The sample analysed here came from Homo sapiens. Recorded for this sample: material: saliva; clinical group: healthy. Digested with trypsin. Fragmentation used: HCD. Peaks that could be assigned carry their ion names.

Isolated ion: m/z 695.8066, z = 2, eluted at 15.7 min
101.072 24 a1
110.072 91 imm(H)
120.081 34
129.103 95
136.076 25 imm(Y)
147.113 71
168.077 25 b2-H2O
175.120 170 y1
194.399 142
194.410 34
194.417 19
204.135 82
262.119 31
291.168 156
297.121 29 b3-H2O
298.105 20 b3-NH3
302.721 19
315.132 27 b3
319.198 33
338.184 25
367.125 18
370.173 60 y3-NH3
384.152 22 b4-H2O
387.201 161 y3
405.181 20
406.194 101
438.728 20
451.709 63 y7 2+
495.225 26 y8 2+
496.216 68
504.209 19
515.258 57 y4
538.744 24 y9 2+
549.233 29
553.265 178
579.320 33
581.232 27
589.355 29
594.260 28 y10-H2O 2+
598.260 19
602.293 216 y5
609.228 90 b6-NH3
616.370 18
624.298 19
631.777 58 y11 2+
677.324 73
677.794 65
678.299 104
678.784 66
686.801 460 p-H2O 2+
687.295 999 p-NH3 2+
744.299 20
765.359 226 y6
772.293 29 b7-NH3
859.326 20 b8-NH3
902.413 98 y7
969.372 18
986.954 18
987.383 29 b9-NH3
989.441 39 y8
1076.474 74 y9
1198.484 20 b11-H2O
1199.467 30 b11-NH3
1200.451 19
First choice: QGQ(+0.98)SSHYSQPDR
ID confidence: confident, 99%
Mods: deamidation on Q3; Calculated mass: 1389.5909 Da; Bonds covered: 9 of 11; Organism: Homo sapiens